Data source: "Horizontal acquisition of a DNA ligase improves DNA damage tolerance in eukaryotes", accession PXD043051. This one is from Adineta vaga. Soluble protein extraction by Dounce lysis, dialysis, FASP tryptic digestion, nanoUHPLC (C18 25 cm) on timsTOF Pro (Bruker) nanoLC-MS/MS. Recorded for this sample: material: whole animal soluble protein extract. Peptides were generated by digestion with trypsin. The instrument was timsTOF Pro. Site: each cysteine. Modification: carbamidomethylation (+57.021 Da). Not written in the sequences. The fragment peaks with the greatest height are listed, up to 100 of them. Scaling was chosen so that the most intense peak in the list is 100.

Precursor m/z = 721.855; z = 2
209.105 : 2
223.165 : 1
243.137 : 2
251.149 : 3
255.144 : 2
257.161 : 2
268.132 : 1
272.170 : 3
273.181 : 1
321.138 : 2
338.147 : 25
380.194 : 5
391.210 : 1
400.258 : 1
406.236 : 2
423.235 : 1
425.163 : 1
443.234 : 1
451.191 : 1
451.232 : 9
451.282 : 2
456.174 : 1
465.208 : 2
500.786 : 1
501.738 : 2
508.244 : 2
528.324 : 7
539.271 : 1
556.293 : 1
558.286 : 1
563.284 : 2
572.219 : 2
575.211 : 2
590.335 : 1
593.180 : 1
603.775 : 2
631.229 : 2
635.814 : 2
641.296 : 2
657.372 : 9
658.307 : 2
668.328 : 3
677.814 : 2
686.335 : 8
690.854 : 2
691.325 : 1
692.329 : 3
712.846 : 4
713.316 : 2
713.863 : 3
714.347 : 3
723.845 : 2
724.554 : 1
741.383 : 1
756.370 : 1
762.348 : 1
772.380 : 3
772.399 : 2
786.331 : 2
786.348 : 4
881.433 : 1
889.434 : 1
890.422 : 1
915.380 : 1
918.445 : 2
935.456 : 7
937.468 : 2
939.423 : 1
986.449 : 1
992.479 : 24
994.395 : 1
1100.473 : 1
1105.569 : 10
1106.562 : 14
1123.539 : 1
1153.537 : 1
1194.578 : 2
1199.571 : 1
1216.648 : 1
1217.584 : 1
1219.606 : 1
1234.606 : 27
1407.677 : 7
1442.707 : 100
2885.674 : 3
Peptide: AHELGYDEQKPR (almost certain)
Chemical formula: C62H95N19O21 | Calculated monoisotopic mass: 1441.6950 Da | Matched intensity: 73% | Bond coverage: 9 of 11 | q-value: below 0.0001 | Stretches of unproven order: Q9-K10, P11-R12
Peak labels:
b2 209.11
y2-NH3 255.14
internal QK 257.16
y2 272.17
b3 338.15
internal HEL 380.19
a4 423.24
b4 451.23
b5 508.24
y4 528.32
y5 657.37
y11-NH3²⁺ 677.81
y11²⁺ 686.34
prec-H2O²⁺ 712.85
y6 772.40
b7 786.35
b8 915.38
y7-NH3 918.45
y7 935.46
y8 992.48
y9 1105.57
y9 isotope 1106.56
b10-H2O 1153.54
y10-NH3 1217.58
y10 1234.61
prec 1442.71